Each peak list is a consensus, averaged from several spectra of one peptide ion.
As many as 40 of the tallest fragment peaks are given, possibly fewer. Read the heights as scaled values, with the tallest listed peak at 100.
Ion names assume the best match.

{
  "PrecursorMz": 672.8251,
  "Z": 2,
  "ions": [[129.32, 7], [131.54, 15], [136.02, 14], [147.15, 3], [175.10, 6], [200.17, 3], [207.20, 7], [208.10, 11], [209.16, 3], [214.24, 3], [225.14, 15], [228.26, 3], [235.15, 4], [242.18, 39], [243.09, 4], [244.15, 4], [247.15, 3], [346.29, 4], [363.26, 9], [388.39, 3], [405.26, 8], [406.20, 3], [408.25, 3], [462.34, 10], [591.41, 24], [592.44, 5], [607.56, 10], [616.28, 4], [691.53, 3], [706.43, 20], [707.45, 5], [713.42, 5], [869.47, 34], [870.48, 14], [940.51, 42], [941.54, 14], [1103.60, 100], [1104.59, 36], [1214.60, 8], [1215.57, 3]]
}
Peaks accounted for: {"136.02": "imm Y", "175.10": "y(1)", "214.24": "a(2)", "225.14": "b(2)-NH3", "242.18": "b(2)", "346.29": "y(3)-NH3", "363.26": "y(3)", "388.39": "b(3)-NH3", "405.26": "b(3)", "462.34": "y(4)", "591.41": "y(5)", "592.44": "y(5) isotope", "607.56": "y(10)-H2O++", "616.28": "y(10)++", "706.43": "y(6)", "707.45": "y(6) isotope", "869.47": "y(7)", "870.48": "y(7) isotope", "940.51": "y(8)", "941.54": "y(8) isotope", "1103.60": "y(9)", "1104.59": "y(9) isotope", "1214.60": "y(10)-NH3", "1215.57": "y(10)-NH3 isotope"}
Proposed peptide: LQYAYDEVSTR (near certain, 99%)
Mods: none
Stretches of unproven order: S9-T10

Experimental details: Sample organism: Zea mays. Spectra were acquired by HCD fragmentation. MS2 resolution: low (0.5 m/z tolerance).